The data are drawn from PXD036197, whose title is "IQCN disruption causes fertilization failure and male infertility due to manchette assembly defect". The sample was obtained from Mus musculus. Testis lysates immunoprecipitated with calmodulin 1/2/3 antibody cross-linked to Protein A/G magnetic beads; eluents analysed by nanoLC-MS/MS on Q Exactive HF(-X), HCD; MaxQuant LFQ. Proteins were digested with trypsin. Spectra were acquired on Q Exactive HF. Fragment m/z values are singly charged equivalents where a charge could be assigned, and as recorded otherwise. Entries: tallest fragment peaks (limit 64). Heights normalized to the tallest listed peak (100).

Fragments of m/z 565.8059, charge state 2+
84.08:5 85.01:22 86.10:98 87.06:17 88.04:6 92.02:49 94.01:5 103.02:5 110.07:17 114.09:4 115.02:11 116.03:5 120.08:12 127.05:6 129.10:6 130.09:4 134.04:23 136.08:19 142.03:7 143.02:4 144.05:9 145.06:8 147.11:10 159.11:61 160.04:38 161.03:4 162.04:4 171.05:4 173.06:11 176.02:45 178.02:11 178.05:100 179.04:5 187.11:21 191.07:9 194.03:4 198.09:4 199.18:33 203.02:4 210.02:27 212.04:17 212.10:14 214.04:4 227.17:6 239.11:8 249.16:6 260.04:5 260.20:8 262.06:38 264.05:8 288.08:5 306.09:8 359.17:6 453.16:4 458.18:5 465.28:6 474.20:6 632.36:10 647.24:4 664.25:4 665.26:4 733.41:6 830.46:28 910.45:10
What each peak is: y1 at 147.11 | y2 at 260.20 | y6 at 632.36 | y7 at 733.41 | y8 at 830.46 | b2 at 187.11 | y1-H2O at 129.10 | y1-NH3 at 130.09 | a2 at 159.11 | internal-PTGSD at 458.18 | imm(K-NH3) at 84.08 | imm(L/I) at 86.10 | imm(N) at 87.06 | imm(D) at 88.04
Likeliest peptide: SVNPTGSDILK
Chance of being right: 0.99
Next best: none in contention
Mods: none | Theoretical neutral mass: 1129.5979 Da | Precursor error: -0.6 ppm | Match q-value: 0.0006 | Protein match: Cysteine-rich secretory protein 2 (Crisp2, P16563) | Protein's organism: Mus musculus | Observed mass: 1129.597 Da | Residues the ladder does not order: S1-V2, G6-I9